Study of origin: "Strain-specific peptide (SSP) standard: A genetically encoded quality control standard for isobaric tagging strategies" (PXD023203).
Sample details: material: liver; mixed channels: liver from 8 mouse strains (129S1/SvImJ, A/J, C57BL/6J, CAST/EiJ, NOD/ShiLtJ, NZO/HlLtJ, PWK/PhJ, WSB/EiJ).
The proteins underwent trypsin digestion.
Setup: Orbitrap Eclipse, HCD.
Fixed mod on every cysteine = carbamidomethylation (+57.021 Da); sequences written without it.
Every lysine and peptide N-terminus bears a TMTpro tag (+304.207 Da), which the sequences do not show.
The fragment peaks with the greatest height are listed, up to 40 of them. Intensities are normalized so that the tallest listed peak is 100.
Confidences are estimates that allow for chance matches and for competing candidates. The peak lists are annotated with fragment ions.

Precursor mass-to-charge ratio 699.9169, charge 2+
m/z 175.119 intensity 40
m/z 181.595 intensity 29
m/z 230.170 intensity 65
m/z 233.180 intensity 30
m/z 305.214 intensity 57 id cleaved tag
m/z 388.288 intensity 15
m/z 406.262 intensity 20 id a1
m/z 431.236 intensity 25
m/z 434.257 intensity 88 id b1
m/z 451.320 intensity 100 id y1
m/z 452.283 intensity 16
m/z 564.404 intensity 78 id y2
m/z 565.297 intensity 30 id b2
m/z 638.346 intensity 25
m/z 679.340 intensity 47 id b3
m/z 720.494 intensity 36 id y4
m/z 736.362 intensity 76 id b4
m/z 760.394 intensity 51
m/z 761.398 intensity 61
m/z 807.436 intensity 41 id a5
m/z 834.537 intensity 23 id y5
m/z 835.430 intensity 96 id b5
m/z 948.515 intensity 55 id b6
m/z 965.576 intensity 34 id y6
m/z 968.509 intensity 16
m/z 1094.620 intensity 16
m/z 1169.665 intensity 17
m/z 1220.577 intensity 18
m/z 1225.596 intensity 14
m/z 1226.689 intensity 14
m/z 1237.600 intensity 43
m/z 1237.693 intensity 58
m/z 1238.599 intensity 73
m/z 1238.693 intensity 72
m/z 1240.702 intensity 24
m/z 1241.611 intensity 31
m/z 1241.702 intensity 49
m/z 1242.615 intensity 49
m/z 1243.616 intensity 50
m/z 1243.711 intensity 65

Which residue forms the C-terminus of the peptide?
K, that is, lysine.

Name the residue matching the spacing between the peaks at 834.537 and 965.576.
That is a gap of 131.039, so it matches methionine (M) (residue mass 131.040).

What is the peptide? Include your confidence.
- EMNGVLK (confidence 99%)

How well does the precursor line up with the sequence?
Error in ppm: -0.4 (calculated m/z 699.9172).

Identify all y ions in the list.
y1, y2, y4, y5 and y6.

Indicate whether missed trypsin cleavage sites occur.
Zero missed sites.

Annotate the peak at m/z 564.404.
m/z 564.404: y2, the last 2 residues (LK), charge 1+.